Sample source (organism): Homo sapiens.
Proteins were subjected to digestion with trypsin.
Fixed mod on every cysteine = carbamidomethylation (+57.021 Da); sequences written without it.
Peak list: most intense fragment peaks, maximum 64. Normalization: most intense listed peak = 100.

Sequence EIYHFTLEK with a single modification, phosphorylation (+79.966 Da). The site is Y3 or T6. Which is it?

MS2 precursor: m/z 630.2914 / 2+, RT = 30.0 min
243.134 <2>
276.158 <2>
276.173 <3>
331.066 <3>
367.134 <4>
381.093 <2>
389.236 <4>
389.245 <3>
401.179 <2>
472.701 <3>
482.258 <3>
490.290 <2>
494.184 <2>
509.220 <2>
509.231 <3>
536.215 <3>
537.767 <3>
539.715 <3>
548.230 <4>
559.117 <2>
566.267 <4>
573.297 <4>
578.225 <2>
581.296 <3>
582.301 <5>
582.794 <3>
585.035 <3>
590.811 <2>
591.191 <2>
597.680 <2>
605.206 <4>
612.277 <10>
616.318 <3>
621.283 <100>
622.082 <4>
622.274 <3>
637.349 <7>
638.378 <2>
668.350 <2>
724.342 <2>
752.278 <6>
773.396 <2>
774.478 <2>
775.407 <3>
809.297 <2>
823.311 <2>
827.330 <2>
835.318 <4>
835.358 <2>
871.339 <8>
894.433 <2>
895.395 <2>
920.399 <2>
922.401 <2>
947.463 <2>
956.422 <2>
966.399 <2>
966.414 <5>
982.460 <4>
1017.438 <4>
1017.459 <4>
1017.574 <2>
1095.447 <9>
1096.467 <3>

y4 at 490.290 and y5 at 637.349 can be matched with the modification on Y3, but not with it on T6. So it is Y3: EIY[Phospho]HFTLEK.

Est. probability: 0.99
Identified fragments: 276.158 (y2), 389.236 (y3), 490.290 (y4), 637.349 (y5), 1017.438 (y7), 509.231 (y7 2+), 243.134 (b2), 871.339 (b6), 605.206 (b4-H2O), 752.278 (b5-H2O), 966.414 (b7-H2O), 1095.447 (b8-H2O), 548.230 (b8-H2O 2+), 581.296 (precursor-H3PO4 2+), 621.283 (precursor-H2O 2+), 381.093 (int Y[Phospho]H)